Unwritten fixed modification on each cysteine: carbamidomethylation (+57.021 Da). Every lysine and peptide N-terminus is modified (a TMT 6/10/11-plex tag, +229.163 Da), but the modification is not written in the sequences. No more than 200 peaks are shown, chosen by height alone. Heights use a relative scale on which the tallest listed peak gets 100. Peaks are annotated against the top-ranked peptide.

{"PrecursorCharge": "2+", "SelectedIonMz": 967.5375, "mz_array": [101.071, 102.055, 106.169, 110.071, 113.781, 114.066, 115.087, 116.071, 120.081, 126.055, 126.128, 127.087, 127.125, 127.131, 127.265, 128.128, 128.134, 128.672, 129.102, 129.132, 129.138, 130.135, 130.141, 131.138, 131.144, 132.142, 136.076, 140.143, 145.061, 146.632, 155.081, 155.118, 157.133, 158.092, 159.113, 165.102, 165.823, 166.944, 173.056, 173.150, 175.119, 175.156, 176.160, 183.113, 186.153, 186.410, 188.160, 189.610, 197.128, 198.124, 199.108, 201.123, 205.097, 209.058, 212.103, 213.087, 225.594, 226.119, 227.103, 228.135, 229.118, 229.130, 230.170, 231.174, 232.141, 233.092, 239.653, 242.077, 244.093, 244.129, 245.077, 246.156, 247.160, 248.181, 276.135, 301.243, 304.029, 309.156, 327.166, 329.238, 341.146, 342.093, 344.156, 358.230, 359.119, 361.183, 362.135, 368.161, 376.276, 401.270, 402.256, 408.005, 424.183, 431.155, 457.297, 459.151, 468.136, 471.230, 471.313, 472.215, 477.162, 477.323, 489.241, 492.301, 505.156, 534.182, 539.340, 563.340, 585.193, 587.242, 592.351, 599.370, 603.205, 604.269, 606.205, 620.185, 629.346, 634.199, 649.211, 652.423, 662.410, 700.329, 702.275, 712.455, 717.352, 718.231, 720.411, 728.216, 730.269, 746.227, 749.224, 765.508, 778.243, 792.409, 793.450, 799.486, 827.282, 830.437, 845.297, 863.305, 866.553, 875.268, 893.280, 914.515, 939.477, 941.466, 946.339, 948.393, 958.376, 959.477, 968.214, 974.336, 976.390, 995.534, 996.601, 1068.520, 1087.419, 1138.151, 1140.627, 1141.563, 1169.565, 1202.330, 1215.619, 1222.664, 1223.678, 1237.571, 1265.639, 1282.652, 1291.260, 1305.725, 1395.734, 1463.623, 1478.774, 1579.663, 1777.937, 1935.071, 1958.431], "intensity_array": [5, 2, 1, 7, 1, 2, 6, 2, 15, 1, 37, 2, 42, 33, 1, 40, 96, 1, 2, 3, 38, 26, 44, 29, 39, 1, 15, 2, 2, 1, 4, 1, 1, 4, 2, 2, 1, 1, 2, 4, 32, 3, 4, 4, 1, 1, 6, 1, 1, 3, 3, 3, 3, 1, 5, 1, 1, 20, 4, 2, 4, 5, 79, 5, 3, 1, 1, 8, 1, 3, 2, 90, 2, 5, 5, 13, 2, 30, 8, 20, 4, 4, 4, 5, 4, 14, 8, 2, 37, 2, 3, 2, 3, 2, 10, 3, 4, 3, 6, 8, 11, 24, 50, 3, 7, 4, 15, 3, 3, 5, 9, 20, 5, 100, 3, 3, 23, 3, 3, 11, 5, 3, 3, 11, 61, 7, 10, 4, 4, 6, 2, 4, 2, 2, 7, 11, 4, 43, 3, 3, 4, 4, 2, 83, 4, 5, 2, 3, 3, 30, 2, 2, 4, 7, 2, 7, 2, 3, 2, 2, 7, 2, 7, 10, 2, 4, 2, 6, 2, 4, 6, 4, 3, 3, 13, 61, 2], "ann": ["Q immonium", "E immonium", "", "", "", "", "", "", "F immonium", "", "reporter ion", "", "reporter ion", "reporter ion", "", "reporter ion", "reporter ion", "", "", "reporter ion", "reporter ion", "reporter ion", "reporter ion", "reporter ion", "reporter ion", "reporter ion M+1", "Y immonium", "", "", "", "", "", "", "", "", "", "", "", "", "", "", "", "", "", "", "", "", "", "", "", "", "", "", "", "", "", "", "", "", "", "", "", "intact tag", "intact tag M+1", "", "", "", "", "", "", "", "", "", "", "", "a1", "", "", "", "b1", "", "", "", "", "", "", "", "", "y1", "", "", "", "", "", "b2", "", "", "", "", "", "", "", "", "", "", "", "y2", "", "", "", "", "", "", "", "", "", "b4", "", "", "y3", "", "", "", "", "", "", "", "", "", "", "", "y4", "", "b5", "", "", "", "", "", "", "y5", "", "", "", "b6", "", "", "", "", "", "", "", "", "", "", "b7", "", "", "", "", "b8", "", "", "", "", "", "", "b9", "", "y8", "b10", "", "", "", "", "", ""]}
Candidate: VQGDYFETLLYK
Confidence in the match: firm
Precursor mass error: +0.1 ppm; Explained intensity: 39%; Taxon: Homo sapiens; Observed mass: 1933.060 Da

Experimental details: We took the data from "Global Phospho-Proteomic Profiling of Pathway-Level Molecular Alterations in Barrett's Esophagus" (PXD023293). Derived from Homo sapiens. Pilot study mapping proteome and phosphoproteome changes in Barrett's esophagus lesions versus paired adjacent normal squamous tissue and biopsies from non-Barrett's patients. Two cohorts of ten biopsies each (discovery, deeply fractionated; validation, shallow) were TMT-multiplexed, with phosphopeptide enrichment. Sample conditions: material: esophageal biopsy; multiplexed: Barrett's esophagus, paired adjacent normal and non-Barrett's control biopsies. Enzyme used for proteolysis: trypsin. Tandem mass spectra were obtained on Q Exactive HF-X. Note that fragments of known charge are reported as if singly charged.